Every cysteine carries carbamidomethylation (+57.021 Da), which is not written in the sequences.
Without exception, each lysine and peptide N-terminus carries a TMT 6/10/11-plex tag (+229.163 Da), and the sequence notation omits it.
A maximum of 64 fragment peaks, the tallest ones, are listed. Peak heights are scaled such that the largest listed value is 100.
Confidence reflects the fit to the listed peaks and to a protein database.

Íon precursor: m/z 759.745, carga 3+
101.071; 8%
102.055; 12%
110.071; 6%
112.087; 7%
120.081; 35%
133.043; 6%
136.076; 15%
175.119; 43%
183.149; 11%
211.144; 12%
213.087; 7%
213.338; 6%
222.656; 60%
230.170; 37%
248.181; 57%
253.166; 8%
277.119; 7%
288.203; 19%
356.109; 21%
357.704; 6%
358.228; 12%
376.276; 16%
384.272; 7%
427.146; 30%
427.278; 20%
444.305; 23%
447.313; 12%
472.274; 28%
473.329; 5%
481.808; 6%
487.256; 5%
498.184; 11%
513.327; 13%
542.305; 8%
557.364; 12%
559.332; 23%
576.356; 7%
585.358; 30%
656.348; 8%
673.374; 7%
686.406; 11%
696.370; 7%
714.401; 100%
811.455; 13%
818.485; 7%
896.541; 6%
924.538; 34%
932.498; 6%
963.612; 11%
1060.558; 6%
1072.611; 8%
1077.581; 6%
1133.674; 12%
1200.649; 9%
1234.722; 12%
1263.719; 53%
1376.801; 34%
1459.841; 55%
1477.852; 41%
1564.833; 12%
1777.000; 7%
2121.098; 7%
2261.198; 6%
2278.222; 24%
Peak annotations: y1 +R 175.119; y3 +LR 444.305; y3^2+ 222.656; y4 +N[+0.9840] 559.332; y5 +N 673.374; y8 +QYI 1077.581; b1 +Q 358.228; b2 +N 472.274; b3 +L 585.358; b4 +E 714.401; b5 +P 811.455; b6 +L 924.538; b8 +FE 1200.649; y3-NH3 427.278; y4-NH3 542.305; y5-NH3 656.348; y7-NH3 932.498; y8-NH3 1060.558; a3 557.364; a4 686.406; a6 896.541; int(PL-CO) 183.149; int(PL) 211.144; int(FE) 277.119; int(EPLF) 487.256; immonium Q 101.071; immonium E 102.055; immonium R-NH3 112.087; immonium F 120.081; immonium Y 136.076; tag ion 230.170
Suggested sequence: QNLEPLFEQYINN[+0.9840]LRR - 99%
Modified residues: deamidation on N13
Calculated monoisotopic mass: 2276.2116 Da
Explained intensity: 53%
Order not shown by the fragments: F7-E8, Q9-I11, L14-R15

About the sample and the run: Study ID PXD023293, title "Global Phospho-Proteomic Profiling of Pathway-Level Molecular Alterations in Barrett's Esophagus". Sample from Homo sapiens. Proteins were proteolysed with trypsin. Spectrometer: Q Exactive HF-X. Note that fragments of known charge are reported as if singly charged.